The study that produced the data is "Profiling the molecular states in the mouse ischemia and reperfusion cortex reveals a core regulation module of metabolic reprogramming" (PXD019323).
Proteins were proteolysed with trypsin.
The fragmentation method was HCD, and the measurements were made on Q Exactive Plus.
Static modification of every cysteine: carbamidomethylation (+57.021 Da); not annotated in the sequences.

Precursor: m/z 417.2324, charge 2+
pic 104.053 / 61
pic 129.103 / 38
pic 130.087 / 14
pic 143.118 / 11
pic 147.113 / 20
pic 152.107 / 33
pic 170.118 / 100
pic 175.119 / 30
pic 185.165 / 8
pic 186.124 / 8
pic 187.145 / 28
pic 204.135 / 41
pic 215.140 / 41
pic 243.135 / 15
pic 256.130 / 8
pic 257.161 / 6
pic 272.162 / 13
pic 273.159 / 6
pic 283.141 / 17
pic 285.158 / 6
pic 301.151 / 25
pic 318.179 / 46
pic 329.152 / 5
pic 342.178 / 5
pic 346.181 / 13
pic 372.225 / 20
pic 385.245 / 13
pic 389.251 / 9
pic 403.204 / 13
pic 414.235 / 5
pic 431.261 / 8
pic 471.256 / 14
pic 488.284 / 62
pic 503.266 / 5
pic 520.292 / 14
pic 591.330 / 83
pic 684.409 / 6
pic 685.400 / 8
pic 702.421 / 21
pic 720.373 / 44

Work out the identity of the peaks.
147.11 [y1 +K], 204.14 [y2 +G], 318.18 [y3 +N], 431.26 [y4 +L], 488.28 [y5 +G], 702.42 [y6 +K[hydroxyisobutyryl]], 346.18 [b2 +MK[hydroxyisobutyryl]], 403.20 [b3 +G], 129.10 [y1-H2O], 130.09 [y1-NH3], 186.12 [y2-H2O], 301.15 [y3-NH3], 414.24 [y4-NH3], 471.26 [y5-NH3], 329.15 [b2-NH3], 285.16 [int. GLN], 342.18 [int. GLNG], 385.25 [int. K[hydroxyisobutyryl]GL], 104.05 [immonium M]

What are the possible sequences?
- MK[hydroxyisobutyryl]GLNGK (0.90)

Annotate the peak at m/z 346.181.
The ion at m/z 346.181 is b2, corresponding to the first 2 residues (MK), charge 1+.

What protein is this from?
Spectrin alpha chain, non-erythrocytic 1 (Sptan1, P16546), residues 1951 to 1957.